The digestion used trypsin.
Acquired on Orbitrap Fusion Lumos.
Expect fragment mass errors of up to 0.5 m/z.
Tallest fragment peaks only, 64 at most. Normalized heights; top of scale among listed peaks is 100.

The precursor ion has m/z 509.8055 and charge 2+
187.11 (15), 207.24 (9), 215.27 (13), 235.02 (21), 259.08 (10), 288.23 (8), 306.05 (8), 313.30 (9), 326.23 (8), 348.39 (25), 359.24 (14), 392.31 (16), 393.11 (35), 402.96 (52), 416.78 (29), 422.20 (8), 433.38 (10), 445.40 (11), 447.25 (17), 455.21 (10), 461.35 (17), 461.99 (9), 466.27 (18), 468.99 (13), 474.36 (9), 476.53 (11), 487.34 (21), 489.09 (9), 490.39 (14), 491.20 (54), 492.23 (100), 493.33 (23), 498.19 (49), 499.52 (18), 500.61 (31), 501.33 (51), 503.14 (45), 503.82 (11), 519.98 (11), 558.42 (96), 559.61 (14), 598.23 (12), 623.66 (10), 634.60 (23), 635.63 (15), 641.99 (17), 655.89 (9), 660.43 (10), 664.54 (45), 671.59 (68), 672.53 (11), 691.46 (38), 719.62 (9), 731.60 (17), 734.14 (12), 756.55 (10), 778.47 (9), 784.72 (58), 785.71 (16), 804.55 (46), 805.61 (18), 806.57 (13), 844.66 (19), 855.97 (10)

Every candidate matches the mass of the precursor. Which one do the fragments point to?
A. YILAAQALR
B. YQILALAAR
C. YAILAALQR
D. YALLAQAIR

Candidate D.

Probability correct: 99%
Matched peaks: 288.23 -> y2, 359.24 -> y3, 487.34 -> y4, 558.42 -> y5, 671.59 -> y6, 784.72 -> y7, 393.11 -> y7²⁺, 235.02 -> b2, 348.39 -> b3, 461.35 -> b4, 660.43 -> b6, 731.60 -> b7, 844.66 -> b8, 207.24 -> a2, 500.61 -> precursor-H2O²⁺, 559.61 -> y5 M+1, 672.53 -> y6 M+1, 785.71 -> y7 M+1